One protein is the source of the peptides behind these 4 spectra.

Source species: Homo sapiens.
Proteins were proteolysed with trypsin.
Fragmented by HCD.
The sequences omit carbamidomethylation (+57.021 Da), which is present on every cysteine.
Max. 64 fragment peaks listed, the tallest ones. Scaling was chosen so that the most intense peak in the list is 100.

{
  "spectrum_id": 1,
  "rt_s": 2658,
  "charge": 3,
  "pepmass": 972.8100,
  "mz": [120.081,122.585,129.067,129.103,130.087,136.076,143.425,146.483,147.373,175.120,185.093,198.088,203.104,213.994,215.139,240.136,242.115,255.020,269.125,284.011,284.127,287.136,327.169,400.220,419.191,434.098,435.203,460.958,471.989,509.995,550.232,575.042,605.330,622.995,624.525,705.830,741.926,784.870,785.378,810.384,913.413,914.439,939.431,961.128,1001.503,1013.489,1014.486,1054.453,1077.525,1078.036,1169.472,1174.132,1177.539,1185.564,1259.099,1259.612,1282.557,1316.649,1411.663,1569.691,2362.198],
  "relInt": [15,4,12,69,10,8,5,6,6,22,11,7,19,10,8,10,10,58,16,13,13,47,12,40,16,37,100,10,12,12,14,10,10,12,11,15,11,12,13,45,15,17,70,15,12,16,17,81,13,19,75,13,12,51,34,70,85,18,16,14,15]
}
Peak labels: y1 (175.120); y3 (435.203); y4 (550.232); y6 (810.384); y7 (939.431); y8 (1054.453); y9 (1169.472); y10 (1282.557); y11^2+ (705.830); y13^2+ (784.870); y16^2+ (913.413); y18^2+ (1013.489); y19^2+ (1077.525); y21^2+ (1185.564); y22^2+ (1259.099); b3 (287.136); b4 (400.220); b3-18 (269.125); internal-GA (129.067); F immonium (120.081); y13^2+ isotope (785.378); y19^2+ isotope (1078.036)
Likeliest peptide: ASQLFSEKISGAEGTKLDDEFLDMER
P(correct): 0.99
Close rivals: none in contention

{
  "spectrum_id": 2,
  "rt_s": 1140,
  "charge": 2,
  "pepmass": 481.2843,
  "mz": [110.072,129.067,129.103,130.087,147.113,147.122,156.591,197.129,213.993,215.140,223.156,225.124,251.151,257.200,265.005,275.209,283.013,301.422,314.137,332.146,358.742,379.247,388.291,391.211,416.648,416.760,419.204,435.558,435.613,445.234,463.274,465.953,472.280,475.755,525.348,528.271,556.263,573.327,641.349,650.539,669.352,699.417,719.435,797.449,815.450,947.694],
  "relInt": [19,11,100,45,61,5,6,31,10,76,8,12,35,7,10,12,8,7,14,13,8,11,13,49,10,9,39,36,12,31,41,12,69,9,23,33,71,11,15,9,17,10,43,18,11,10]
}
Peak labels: y1 (147.113); y2 (275.209); y3 (388.291); y4 (525.348); y6 (719.435); y7^2+ (416.760); b7 (815.450); y1-18 (129.103); y1-17 (130.087); b2-18 (225.124); b4-18 (419.204); b5-18 (556.263); b6-18 (669.352); b7-18 (797.449); a2 (215.140); p-18^2+ (472.280); internal-HL-28 (223.156); internal-HL (251.151); internal-GHH (332.146); internal-HLK (379.247); H immonium (110.072)
Likeliest peptide: EIGHHLKK
P(correct): 0.99
Close rivals: none in contention

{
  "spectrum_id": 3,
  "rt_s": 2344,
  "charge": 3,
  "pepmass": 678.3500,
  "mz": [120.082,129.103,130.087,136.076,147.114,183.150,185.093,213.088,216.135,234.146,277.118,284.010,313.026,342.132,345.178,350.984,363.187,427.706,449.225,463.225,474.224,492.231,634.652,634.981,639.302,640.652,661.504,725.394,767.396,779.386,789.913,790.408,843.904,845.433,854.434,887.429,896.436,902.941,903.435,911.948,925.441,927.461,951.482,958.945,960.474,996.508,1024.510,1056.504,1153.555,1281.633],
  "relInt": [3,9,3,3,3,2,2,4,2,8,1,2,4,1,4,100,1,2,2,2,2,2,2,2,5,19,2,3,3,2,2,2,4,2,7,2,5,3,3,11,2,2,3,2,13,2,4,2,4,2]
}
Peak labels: y1 (147.114); y2 (234.146); y3 (363.187); y4 (492.231); y5 (639.302); y6 (767.396); y7 (896.436); y12^2+ (725.394); y13^2+ (789.913); y14^2+ (854.434); y15^2+ (911.948); y16^2+ (960.474); y16^3+ (640.652); y1-18 (129.103); y1-17 (130.087); y2-18 (216.135); y3-18 (345.178); y4-18 (474.224); y14-18^2+ (845.433); y15-18^2+ (902.941); y15-17^2+ (903.435); a2 (183.150); internal-PDE (342.132); F immonium (120.082); y13^2+ isotope (790.408)
Likeliest peptide: IPDEEVRQAVEKFEESK
P(correct): 0.99
Close rivals: none in contention

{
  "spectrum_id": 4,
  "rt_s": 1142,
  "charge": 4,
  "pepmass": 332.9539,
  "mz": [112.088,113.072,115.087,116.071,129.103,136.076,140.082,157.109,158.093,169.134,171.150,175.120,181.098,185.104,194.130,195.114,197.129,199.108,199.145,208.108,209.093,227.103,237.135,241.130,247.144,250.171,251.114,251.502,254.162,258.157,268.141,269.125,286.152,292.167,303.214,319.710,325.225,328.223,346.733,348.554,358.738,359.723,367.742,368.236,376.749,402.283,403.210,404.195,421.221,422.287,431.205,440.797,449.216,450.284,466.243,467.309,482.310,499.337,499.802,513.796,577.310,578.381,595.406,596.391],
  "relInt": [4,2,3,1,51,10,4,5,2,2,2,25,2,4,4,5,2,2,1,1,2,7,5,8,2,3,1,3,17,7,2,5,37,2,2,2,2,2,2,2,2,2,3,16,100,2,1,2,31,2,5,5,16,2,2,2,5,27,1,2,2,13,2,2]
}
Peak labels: y1 (175.120); y2 (303.214); y3 (402.283); y4 (499.337); y4^2+ (250.171); y5^2+ (328.223); y6^2+ (376.749); y6^3+ (251.502); y7^2+ (440.797); y8^3+ (348.554); b2 (286.152); b3 (449.216); b4 (577.310); b8^2+ (513.796); y1-18 (157.109); y1-17 (158.093); y4-17 (482.310); y5-17^2+ (319.710); y6-17^2+ (368.236); b2-18 (268.141); b2-17 (269.125); b3-18 (431.205); a2 (258.157); a3 (421.221); internal-PV-28 (169.134); internal-PV (197.129); internal-PR (254.162); internal-YK (292.167); internal-PVK (325.225); internal-PRPV (450.284); internal-PRPVK (578.381); R-17 immonium (112.088); Y immonium (136.076)
Likeliest peptide: REYKPRPVKR
P(correct): 0.99
Close rivals: none in contention

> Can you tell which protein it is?
Endophilin-A3 (SH3GL3, Q99963).

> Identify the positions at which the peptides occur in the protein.
ASQLFSEKISGAEGTKLDDEFLDMER (13-38), EIGHHLKK (153-160), IPDEEVRQAVEKFEESK (178-194), REYKPRPVKR (253-262).

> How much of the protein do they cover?
61 of 347 residues (18%).